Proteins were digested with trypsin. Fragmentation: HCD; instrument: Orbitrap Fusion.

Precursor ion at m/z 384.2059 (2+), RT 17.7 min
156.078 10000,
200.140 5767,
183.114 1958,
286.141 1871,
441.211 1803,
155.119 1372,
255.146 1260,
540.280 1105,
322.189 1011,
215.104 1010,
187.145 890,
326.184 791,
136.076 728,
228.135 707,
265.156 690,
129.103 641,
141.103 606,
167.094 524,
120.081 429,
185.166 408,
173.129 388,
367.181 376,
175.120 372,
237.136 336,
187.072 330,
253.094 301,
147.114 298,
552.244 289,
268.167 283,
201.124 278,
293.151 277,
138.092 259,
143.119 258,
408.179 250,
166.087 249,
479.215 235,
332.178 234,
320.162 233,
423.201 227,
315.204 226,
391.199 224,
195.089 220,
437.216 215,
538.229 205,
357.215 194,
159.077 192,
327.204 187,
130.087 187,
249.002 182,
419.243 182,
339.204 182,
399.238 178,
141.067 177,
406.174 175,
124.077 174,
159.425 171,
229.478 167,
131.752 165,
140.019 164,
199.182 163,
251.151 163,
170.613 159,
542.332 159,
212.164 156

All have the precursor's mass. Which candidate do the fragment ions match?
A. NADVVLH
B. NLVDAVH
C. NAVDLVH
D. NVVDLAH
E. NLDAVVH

B, NLVDAVH. Number of matched b and y ions: 1 for A, 7 for B, 2 for C, 1 for D and 4 for E.

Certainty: 95%
Fragment assignments: 156.08 is y1; 159.08 is int(DA-CO); 187.07 is int(DA); 200.14 is a2; 215.10 is int(VD); 228.14 is b2; 237.14 is y2-H2O; 255.15 is y2; 286.14 is int(VDA); 326.18 is y3; 327.20 is b3; 423.20 is y4-H2O; 441.21 is y4; 540.28 is y5